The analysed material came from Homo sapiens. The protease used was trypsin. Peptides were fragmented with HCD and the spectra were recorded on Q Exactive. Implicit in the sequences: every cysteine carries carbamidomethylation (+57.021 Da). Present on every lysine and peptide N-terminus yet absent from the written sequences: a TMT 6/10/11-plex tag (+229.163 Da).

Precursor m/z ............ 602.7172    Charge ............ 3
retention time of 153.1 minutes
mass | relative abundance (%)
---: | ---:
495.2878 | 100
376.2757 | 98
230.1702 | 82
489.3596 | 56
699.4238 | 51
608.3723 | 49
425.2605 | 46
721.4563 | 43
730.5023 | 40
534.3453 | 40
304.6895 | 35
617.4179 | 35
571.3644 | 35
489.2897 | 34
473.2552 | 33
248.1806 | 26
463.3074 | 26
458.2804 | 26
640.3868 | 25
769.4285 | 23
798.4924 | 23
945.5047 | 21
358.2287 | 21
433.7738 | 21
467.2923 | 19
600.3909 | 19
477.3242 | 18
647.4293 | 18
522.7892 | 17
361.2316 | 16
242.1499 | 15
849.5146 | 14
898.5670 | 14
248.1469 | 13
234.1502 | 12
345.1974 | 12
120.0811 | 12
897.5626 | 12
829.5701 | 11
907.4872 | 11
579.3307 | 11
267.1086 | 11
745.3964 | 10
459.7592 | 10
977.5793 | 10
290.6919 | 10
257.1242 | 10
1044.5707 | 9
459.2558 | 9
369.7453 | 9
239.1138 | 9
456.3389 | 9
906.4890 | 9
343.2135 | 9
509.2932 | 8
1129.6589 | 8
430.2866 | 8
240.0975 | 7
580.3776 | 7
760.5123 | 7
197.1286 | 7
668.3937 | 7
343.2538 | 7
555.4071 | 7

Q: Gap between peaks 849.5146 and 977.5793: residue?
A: Subtraction gives 128.0647, which matches the residue mass of glutamine (Q) (128.0586).

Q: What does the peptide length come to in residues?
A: Residues: 11.

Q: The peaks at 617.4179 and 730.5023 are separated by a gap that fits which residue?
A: The distance between the peaks is 113.0844, which fits the residue mass of leucine or isoleucine (L/I), 113.0841.

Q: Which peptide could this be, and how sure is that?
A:
#1 QHILQQVLQLK, secure

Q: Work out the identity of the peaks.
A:
intact tag	230.1702
internal-LQ	242.1499
b2²⁺	248.1469
internal-QQ	257.1242
b3²⁺	304.6895
b1	358.2287
b4²⁺	361.2316
y1	376.2757
b5²⁺	425.2605
a2	467.2923
b6²⁺	489.2897
y2	489.3596
b2	495.2878
a3	580.3776
y3-NH3	600.3909
b3	608.3723
y3	617.4179
b4	721.4563
y4	730.5023
y5	829.5701
b5	849.5146
b6	977.5793
Probably mixed in: DLIQVVHEYTK [z=3] - b2 458.2804, y2 477.3242, b3 571.3644, y3 640.3868, b4 699.4238, y4 769.4285, b5 798.4924, b6 897.5626, y5 906.4890